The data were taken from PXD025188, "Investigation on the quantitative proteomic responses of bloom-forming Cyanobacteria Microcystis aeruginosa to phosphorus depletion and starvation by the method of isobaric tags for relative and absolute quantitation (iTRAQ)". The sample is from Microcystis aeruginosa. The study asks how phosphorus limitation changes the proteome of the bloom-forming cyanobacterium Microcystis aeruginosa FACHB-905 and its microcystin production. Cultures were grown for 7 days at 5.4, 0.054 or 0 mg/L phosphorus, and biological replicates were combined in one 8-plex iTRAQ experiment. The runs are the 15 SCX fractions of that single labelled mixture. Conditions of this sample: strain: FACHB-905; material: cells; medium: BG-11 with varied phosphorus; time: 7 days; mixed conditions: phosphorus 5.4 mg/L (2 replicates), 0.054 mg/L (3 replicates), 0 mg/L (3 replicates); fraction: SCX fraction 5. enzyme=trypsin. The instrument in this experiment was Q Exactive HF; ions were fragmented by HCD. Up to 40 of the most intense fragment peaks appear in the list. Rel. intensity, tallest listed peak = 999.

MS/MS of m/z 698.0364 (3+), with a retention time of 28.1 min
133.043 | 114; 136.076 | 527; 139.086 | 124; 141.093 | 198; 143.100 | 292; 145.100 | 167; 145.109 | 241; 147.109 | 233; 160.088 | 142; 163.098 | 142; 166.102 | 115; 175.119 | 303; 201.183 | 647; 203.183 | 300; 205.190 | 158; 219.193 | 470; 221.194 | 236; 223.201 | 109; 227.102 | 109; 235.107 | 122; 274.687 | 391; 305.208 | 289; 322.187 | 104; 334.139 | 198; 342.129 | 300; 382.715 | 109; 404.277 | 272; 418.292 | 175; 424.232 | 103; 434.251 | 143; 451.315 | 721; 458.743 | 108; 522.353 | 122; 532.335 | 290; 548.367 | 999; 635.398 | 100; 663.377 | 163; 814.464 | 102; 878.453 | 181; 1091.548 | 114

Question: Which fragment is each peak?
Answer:
451.315 → y1
548.367 → y2
274.687 → y2^2
635.398 → y3
404.277 → b1
532.335 → b2
663.377 → b3
334.139 → internal MTT
133.043 → C(cam) immonium
305.208 → intact tag

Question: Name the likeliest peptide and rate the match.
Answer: [iTRAQ8plex]-VQMTTC[Carbamidomethyl]AVDFSPK[iTRAQ8plex] (confidence 99%)

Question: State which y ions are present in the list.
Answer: y1, y2 and y3.

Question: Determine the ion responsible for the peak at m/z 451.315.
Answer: Identity of m/z 451.315: y1 - the last residue (K), charge 1+.

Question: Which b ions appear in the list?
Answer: b1, b2 and b3.